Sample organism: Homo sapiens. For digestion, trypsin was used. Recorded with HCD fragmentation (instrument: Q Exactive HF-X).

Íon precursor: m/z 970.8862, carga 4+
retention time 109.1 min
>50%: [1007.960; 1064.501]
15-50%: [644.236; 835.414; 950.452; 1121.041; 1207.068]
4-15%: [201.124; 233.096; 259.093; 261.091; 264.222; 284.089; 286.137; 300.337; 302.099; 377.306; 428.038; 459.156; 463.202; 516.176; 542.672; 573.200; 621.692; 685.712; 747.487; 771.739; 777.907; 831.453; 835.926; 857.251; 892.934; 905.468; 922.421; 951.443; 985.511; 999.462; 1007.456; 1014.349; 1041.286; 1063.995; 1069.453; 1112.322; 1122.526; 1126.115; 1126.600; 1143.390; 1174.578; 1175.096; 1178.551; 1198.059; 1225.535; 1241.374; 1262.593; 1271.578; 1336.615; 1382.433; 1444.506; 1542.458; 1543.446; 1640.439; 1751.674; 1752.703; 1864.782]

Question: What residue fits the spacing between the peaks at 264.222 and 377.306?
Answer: Observed 113.084, residue mass 113.084, matched to leucine or isoleucine (L/I).

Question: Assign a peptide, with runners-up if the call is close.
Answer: MES(ph)EGGADDS(ph)AEEGDLLDDDDNEDR(+6)GDDQLELIK(+4) [very high, 99%]

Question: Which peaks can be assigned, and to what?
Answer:
233.096: a2
259.093: EE internal
261.091: b2
264.222: y2
286.137: GDL internal
302.099: ADD internal
377.306: y3
459.156: b4-H3PO4
516.176: b5-H3PO4
573.200: b6-H3PO4
644.236: b7-H3PO4
747.487: y6
777.907: y13++
835.414: y14++
892.934: y15++
950.452: y16++
1007.960: y17++
1041.286: b10-H3PO4
1064.501: y18++
1112.322: b11-H3PO4
1121.041: y19++
1178.551: y20++
1198.059: y21-H2O++
1207.068: y21++
1241.374: b12-H3PO4
1262.593: y22-H2O++
1271.578: y22++
1542.458: b15-H3PO4
1640.439: b15

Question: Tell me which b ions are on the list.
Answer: b2 and b15.

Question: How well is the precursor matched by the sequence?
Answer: The theoretical value, m/z 970.8813, yields a relative error of +5.1 ppm.

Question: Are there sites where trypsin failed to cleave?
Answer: No, none.

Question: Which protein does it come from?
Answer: Heterogeneous nuclear ribonucleoproteins C1/C2 (HNRNPC, P07910), residues 251 to 284.